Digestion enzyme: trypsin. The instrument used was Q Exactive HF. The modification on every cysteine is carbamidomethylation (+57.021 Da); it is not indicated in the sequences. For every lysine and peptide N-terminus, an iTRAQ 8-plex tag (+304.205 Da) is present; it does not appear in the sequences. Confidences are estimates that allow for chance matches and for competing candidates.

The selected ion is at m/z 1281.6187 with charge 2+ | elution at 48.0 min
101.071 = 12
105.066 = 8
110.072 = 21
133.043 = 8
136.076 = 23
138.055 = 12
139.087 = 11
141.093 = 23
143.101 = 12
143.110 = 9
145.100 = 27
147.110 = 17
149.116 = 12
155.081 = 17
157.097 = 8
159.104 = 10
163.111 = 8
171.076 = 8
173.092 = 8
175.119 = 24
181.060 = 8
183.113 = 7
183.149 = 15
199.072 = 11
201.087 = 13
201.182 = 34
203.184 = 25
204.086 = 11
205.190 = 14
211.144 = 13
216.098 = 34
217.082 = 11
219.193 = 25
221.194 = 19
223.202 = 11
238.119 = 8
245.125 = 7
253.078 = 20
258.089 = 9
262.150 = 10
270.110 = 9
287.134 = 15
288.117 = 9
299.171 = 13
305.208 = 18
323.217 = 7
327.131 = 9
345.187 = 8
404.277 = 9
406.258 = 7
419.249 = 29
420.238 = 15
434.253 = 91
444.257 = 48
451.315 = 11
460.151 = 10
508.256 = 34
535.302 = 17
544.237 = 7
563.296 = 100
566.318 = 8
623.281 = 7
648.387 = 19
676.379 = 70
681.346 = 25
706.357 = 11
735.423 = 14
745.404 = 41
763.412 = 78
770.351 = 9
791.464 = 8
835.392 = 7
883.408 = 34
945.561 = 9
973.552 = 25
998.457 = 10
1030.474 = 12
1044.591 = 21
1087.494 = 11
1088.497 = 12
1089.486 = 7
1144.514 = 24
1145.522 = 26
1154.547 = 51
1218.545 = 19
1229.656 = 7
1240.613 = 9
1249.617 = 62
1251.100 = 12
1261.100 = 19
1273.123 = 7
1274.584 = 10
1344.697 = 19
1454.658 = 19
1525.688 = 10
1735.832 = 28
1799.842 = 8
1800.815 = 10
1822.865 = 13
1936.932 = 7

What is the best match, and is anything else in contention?
EELSPLAGQDGVYEFDVM(+15.99)SR
Chance of being right: 99%

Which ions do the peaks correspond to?
immonium Q = 101.071, immonium Y = 136.076, y1 = 175.119, y2-17 = 245.125, y2 = 262.150, y3-64 = 345.187, a1 = 406.258, b1 = 434.253, y4-64 = 444.257, y4 = 508.256, a2 = 535.302, b2 = 563.296, y5 = 623.281, a3 = 648.387, b3 = 676.379, a4 = 735.423, b4-18 = 745.404, b4 = 763.412, y6 = 770.351, y7-64 = 835.392, a6 = 945.561, b6 = 973.552, y8-64 = 998.457, b7 = 1044.591, y9-17 = 1144.514, y9-17 isotope = 1145.522, y10-64 = 1154.547, y10 = 1218.545, b9 = 1229.656, parent-64^2+ = 1249.617, parent-17^2+ = 1273.123, b10 = 1344.697, y13-64 = 1454.658, y14-64 = 1525.688, y16-64 = 1735.832, y16 = 1799.842, y17-64 = 1822.865

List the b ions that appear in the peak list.
b1, b2, b3, b4, b6, b7, b9 and b10.

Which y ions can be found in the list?
y1, y2, y4, y5, y6, y10 and y16.